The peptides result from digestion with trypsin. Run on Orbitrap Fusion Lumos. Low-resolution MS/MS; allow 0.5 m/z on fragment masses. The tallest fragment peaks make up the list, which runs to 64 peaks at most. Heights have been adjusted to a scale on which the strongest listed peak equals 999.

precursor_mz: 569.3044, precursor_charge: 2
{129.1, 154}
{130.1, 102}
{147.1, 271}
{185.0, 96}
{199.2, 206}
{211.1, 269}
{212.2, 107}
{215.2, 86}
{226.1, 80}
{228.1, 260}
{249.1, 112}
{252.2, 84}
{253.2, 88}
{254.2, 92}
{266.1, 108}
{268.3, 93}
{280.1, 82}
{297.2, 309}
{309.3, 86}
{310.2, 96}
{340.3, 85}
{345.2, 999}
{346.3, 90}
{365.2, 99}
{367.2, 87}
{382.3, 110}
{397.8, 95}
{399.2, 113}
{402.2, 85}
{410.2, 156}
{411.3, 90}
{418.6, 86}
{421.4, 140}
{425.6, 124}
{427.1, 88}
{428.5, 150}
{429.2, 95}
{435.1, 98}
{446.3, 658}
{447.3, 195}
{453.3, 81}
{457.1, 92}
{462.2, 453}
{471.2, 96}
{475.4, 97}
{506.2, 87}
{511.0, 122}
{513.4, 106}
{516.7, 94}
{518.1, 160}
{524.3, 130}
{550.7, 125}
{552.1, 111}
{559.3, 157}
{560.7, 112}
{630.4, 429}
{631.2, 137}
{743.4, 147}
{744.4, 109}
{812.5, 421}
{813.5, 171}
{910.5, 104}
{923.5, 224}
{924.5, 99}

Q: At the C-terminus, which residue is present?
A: Lysine, symbol K.

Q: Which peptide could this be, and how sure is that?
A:
- VQS[+79.9663]IAITPTK, 0.99

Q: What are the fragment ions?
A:
- 129.1: y1-H2O
- 147.1: y1
- 211.1: b2-NH3
- 228.1: b2
- 280.1: y5(2+)
- 297.2: b3-H3PO4
- 345.2: y3
- 367.2: a3
- 410.2: b4-H3PO4
- 446.3: y4
- 447.3: y4 M+1
- 559.3: y5
- 630.4: y6
- 631.2: y6 M+1
- 743.4: y7
- 812.5: y8-H3PO4
- 813.5: y8-H3PO4 M+1
- 910.5: y8

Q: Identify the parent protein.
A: Guanine nucleotide exchange factor LTE1 (LTE1, P07866), residues 787 to 796.